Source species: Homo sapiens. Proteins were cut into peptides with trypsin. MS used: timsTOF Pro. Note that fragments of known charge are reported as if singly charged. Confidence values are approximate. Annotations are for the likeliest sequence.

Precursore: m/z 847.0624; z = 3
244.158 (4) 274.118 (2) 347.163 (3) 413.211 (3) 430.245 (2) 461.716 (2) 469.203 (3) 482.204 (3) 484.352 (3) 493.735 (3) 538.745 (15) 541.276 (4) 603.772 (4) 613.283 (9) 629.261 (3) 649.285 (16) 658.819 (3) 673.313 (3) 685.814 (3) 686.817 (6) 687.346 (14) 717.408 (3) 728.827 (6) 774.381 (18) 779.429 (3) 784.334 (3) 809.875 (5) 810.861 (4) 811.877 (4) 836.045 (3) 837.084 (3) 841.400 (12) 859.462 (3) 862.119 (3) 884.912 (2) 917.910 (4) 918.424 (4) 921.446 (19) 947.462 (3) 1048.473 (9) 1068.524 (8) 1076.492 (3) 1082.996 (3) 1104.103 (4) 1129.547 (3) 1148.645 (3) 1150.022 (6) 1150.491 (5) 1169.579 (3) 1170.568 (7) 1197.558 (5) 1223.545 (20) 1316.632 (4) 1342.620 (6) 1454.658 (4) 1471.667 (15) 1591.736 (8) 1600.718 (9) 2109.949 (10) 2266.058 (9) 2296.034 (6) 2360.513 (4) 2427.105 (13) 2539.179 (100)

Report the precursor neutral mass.
The expression (m/z − 1.00728) × 3 evaluates to 2538.165 Da.

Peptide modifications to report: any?
The answer is yes: carbamidomethylation on C2 and carbamidomethylation on C8.

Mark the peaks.
430.245 y3, 687.346 y5, 774.381 y6, 921.446 y7, 1068.524 y8, 1169.579 y9, 1316.632 y10, 658.819 y10^2, 1082.996 y17^2, 2266.058 y18, 274.118 b2, 649.285 b5, 482.204 b8^2, 1076.492 b9, 538.745 b9^2, 1223.545 b10, 685.814 b11^2, 1471.667 b12, 809.875 b13^2, 2109.949 b17, 2296.034 b18, 413.211 y3-17, 541.276 y4-18, 1600.718 b13-18, 917.910 b15-18^2, 841.400 p-17^3, 2539.179 p

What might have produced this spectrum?
IC(+57.02)THHPGC(+57.02)LFFTFFSQEWPK 0.99

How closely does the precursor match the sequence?
Taking 847.0610 as the calculated m/z, the error equals +1.6 ppm.

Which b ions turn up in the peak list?
b2, b5, b8, b9, b10, b11, b12, b13, b17 and b18.